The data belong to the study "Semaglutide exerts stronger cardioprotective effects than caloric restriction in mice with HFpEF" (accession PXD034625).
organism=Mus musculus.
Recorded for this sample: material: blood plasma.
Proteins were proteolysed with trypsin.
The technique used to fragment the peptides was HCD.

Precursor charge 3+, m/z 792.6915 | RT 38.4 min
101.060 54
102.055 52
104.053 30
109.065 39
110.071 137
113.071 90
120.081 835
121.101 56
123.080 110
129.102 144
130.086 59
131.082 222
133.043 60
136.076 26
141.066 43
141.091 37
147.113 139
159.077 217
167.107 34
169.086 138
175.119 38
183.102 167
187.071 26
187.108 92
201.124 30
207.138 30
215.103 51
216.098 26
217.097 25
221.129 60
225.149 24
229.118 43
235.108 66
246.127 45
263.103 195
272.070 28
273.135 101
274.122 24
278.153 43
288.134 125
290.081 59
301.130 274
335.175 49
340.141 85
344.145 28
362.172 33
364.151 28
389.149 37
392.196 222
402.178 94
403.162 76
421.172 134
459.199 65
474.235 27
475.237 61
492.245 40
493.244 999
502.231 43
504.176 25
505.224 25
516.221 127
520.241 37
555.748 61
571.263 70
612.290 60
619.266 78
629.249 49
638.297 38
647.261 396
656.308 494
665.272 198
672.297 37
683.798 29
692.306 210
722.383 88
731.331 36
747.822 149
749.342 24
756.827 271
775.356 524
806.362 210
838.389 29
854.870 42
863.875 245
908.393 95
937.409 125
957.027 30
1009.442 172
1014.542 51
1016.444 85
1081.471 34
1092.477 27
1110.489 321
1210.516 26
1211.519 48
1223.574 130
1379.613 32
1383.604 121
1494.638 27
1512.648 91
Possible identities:
#1 DTKGTFDVEC[Carbamidomethyl]LTTDHYTGGMK	99%
Modifications: carbamidomethylation on C10
Formula: C100H154N26O37S2
Calculated monoisotopic mass: 2375.0410 Da
Backbone bonds with an ion: 16 of 20
Protein match: Ceruloplasmin (Cp, Q61147)
Location: 685-705
Species: Mus musculus
Precursor neutral mass: 2375.053 Da
Residues the ladder does not order: D1-K3, G4-T5, D14-H15
Explained peaks: 102.055 -> imm(E), 104.053 -> imm(M), 110.071 -> imm(H), 120.081 -> imm(F), 129.102 -> y1-H2O, 130.086 -> y1-NH3, 131.082 -> GT-CO internal, 133.043 -> imm(C(cam)), 136.076 -> imm(Y), 141.066 -> GT-H2O internal, 147.113 -> y1, 159.077 -> GT internal, 187.108 -> DV-CO internal, 201.124 -> VE-CO internal, 215.103 -> DV internal, 216.098 -> TGG internal, 229.118 -> VE internal, 235.108 -> FD-CO internal, 246.127 -> C[Carbamidomethyl]L-CO internal, 263.103 -> FD internal, 272.070 -> EC[Carbamidomethyl]-H2O internal, 273.135 -> HY-CO internal, 274.122 -> C[Carbamidomethyl]L internal, 278.153 -> y2, 290.081 -> EC[Carbamidomethyl] internal, 301.130 -> HY internal, 335.175 -> y3, 344.145 -> DVE internal, 362.172 -> FDV internal, 364.151 -> TFD internal, 389.149 -> VEC[Carbamidomethyl] internal, 392.196 -> y4, 402.178 -> HYT internal, 403.162 -> EC[Carbamidomethyl]L internal, 421.172 -> GTFD internal, 459.199 -> HYTG internal, 475.237 -> y5-H2O, 493.244 -> y5, 502.231 -> VEC[Carbamidomethyl]L internal, 504.176 -> DVEC[Carbamidomethyl] internal, 505.224 -> y9^2+, 555.748 -> y10^2+, 612.290 -> y11^2+, 638.297 -> y6-H2O, 656.308 -> y6, 683.798 -> y12-NH3^2+, 692.306 -> y12^2+, 747.822 -> y13-H2O^2+, 756.827 -> y13^2+, 775.356 -> y7-H2O, 806.362 -> y14^2+, 854.870 -> y15-H2O^2+, 863.875 -> y15^2+, 908.393 -> y8, 937.409 -> y16^2+, 1009.442 -> y9, 1016.444 -> y18^2+, 1092.477 -> y10-H2O, 1110.489 -> y10, 1223.574 -> y11, 1383.604 -> y12, 1494.638 -> y13-H2O, 1512.648 -> y13